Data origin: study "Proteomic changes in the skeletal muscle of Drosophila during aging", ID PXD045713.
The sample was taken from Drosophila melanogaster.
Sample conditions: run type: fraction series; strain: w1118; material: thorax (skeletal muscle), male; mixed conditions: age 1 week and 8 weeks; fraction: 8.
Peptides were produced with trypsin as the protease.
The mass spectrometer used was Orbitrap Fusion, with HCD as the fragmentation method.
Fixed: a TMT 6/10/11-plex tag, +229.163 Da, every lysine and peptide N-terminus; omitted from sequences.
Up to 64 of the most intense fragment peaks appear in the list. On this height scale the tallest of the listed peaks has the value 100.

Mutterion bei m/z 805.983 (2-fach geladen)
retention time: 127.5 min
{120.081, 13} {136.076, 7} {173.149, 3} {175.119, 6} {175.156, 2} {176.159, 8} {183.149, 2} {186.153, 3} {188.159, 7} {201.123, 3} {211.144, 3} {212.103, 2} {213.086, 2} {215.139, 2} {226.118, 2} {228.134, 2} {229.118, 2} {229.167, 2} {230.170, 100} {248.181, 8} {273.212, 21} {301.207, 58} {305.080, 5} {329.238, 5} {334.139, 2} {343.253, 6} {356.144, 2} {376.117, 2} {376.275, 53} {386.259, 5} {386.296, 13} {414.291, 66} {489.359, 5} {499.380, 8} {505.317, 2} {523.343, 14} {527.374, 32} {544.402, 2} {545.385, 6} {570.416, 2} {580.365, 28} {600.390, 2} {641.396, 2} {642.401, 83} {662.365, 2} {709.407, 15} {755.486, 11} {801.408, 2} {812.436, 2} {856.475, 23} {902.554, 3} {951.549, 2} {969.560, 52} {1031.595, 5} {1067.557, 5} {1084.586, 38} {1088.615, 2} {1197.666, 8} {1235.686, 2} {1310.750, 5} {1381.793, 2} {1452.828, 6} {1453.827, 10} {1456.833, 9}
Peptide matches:
1. ALIDLFEGFK | near certain
Modified residues: only the fixed ones
Chemical formula: C72[13C]8H125N13[15N]2O19
Theoretical neutral mass: 1609.9485 Da
From protein: Clathrin heavy chain (Chc, P29742)
Organism: Drosophila melanogaster
Peak labels: [(120.081, "immonium F"), (201.123, "int ID-28"), (229.118, "int ID"), (230.170, "whole tag"), (273.212, "a(1)"), (301.207, "b(1)"), (334.139, "int FEG"), (376.275, "y(1)"), (386.296, "a(2)"), (414.291, "b(2)"), (499.380, "a(3)"), (523.343, "y(2)"), (527.374, "b(3)"), (580.365, "y(3)"), (642.401, "b(4)"), (709.407, "y(4)"), (755.486, "b(5)"), (856.475, "y(5)"), (902.554, "b(6)"), (951.549, "y(6)-18"), (969.560, "y(6)"), (1031.595, "b(7)"), (1067.557, "y(7)-17"), (1084.586, "y(7)"), (1088.615, "b(8)"), (1197.666, "y(8)"), (1235.686, "b(9)"), (1310.750, "y(9)")]